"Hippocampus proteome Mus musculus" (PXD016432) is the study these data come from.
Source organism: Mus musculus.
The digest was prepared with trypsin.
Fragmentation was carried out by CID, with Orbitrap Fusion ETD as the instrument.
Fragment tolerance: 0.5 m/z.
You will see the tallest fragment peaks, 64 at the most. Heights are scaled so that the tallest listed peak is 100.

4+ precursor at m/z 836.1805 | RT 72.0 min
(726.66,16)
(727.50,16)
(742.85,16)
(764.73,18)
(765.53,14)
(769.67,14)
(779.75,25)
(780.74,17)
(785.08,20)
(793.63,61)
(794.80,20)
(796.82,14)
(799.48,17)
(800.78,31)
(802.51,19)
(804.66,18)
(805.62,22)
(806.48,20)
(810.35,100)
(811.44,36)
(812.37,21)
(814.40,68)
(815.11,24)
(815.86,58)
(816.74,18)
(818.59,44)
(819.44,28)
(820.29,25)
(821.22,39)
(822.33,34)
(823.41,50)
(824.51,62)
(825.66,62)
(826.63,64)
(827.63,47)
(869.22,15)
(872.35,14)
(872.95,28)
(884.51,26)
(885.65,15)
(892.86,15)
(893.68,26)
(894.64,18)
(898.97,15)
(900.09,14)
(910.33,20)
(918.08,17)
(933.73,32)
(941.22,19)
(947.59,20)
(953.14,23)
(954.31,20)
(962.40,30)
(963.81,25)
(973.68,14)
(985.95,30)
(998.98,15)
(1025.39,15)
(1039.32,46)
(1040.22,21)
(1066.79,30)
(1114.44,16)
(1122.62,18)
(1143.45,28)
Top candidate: no confident match